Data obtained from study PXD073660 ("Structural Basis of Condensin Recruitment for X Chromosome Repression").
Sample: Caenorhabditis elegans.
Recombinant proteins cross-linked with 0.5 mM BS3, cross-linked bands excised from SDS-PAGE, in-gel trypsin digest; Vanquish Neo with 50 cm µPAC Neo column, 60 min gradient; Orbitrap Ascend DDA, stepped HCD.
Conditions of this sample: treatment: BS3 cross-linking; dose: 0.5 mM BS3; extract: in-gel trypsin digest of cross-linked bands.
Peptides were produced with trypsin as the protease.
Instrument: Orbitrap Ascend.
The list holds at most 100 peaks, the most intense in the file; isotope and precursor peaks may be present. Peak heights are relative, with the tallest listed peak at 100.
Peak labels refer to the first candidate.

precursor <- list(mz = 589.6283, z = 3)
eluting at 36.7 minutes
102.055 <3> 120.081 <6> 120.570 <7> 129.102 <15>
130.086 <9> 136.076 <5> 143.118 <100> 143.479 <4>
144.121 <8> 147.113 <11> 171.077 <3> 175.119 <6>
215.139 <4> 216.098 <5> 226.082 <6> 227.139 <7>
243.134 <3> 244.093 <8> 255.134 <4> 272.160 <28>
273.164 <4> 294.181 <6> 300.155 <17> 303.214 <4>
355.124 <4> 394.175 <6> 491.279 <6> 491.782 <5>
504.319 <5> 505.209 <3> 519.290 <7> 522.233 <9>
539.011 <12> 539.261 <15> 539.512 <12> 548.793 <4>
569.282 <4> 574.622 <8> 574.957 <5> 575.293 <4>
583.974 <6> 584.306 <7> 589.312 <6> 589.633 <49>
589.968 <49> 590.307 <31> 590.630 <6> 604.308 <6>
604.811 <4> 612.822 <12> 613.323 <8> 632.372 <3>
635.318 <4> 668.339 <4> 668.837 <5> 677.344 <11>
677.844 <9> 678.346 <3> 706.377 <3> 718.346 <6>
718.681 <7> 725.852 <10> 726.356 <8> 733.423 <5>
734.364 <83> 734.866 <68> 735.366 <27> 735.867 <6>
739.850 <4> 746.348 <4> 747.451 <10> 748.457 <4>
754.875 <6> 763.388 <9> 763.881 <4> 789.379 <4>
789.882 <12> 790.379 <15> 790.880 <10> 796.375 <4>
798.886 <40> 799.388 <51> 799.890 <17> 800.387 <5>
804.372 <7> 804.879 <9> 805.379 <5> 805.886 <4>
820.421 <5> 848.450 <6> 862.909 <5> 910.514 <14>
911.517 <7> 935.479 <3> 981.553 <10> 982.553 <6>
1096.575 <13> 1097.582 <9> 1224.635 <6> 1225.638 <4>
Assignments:
* 147.11 = y1 +K
* 294.18 = y2 +F
* 504.32 = y4 +PL
* 747.45 = y6 +SR
* 910.51 = y7 +Y
* 981.55 = y8 +A
* 491.28 = y8²⁺
* 1096.58 = y9 +D
* 548.79 = y9²⁺
* 1224.64 = y10 +Q
* 612.82 = y10²⁺
* 677.34 = y11²⁺ +E
* 734.36 = y12²⁺ +N
* 798.89 = y13²⁺ +E
* 300.16 = b2 +[Carbamidomethyl]-LE
* 129.10 = y1-H2O
* 130.09 = y1-NH3
* 604.31 = y10-NH3²⁺
* 668.34 = y11-H2O²⁺
* 668.84 = y11-NH3²⁺
* 725.85 = y12-NH3²⁺
* 789.88 = y13-H2O²⁺
* 790.38 = y13-NH3²⁺
* 143.12 = a1
* 272.16 = a2
* 589.63 = precursor³⁺
* 216.10 = int. EN-CO
* 226.08 = int. EN-H2O
* 244.09 = int. EN
* 102.06 = imm(E)
* 120.08 = imm(F)
* 136.08 = imm(Y)
* 144.12 = a1 isotope
* 273.16 = a2 isotope
* 491.78 = y8²⁺ isotope
* 589.97 = precursor³⁺ isotope
* 590.31 = precursor³⁺ 2nd isotope
* 604.81 = y10-NH3²⁺ isotope
* 613.32 = y10²⁺ isotope
* 677.84 = y11²⁺ isotope
* 678.35 = y11²⁺ 2nd isotope
* 726.36 = y12-NH3²⁺ isotope
* 734.87 = y12²⁺ isotope
* 735.37 = y12²⁺ 2nd isotope
* 735.87 = y12²⁺ 3rd isotope
* 748.46 = y6 isotope
* 790.88 = y13-NH3²⁺ isotope
* 799.39 = y13²⁺ isotope
* 799.89 = y13²⁺ 2nd isotope
* 800.39 = y13²⁺ 3rd isotope
* 911.52 = y7 isotope
* 982.55 = y8 isotope
* 1097.58 = y9 isotope
* 1225.64 = y10 isotope
Possible identities:
#1 [Carbamidomethyl]-LENEQDAYSRPLFK 75%
#2 LE[Carbamidomethyl]NEQDAYSRPLFK 5%
The peaks do not settle the modification site.